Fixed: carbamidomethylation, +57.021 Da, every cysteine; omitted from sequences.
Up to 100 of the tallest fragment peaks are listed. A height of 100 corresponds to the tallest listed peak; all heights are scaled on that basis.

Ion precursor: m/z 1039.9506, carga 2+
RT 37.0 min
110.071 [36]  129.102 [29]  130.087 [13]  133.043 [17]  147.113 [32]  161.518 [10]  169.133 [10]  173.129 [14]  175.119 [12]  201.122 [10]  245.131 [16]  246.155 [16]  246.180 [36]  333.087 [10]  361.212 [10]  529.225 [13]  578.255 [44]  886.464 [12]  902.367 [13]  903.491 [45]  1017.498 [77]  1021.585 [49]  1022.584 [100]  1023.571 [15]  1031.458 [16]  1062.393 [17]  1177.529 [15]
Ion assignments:
mz,ion
1017.498,y10
578.255,y5
110.071,immonium H
246.180,y2
147.113,y1
129.102,y1-H2O
1062.393,b8
133.043,immonium C(cam)
245.131,b2
1177.529,y11
173.129,int. SL-CO
902.367,b7
130.087,y1-NH3
361.212,y3
333.087,int. GCD
201.122,int. SL
Match: LMCSLCHCPGATIGCDVK (fairly high)
Chemical formula: C83H139N25O27S5 | Precursor mass error: -0.4 ppm | Share of listed intensity explained: 57% | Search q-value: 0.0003 | Source protein: PHD finger protein 6 (PHF6, Q8IWS0) | Residues: 80-97 | Precursor neutral mass: 2077.887 Da

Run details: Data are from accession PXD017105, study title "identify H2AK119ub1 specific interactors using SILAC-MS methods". The sample under study is from Homo sapiens. Sample details: strain: HEK293T; material: nuclear extract pull-down; extract: mononucleosome pull-down, in-gel digest; bait: H2AK119ub1 mononucleosome and unmodified H2A mononucleosome mixed. Proteins were digested with trypsin. Setup: Q Exactive, HCD.